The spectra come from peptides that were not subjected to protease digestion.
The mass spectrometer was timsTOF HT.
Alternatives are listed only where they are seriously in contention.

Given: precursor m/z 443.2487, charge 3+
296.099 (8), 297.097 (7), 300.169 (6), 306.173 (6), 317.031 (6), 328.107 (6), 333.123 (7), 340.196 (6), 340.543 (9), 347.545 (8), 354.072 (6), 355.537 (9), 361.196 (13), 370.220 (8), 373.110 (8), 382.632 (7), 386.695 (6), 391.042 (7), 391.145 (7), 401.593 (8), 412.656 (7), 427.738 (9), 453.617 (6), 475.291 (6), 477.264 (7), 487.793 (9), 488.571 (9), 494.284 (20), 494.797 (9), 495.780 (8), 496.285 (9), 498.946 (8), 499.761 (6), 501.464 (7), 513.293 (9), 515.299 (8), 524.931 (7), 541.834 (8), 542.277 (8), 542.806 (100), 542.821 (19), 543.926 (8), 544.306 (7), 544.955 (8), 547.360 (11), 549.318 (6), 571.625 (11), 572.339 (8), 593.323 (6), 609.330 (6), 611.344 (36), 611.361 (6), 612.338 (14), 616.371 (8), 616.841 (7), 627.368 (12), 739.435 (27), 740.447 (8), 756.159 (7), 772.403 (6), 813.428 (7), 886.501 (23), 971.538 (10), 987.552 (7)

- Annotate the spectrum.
  361.196 -> y2, 611.344 -> y4, 306.173 -> y4 2+, 739.435 -> y5, 370.220 -> y5 2+, 886.501 -> y6, 987.552 -> y7, 494.284 -> y7 2+, 542.806 -> y8 2+, 427.738 -> b8 2+

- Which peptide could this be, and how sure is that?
  GSVPTFKHLWR (confidence 99%)

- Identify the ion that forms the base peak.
  That peak, m/z 542.806, is y8 2+: the last 8 residues (PTFKHLWR), charge 2+.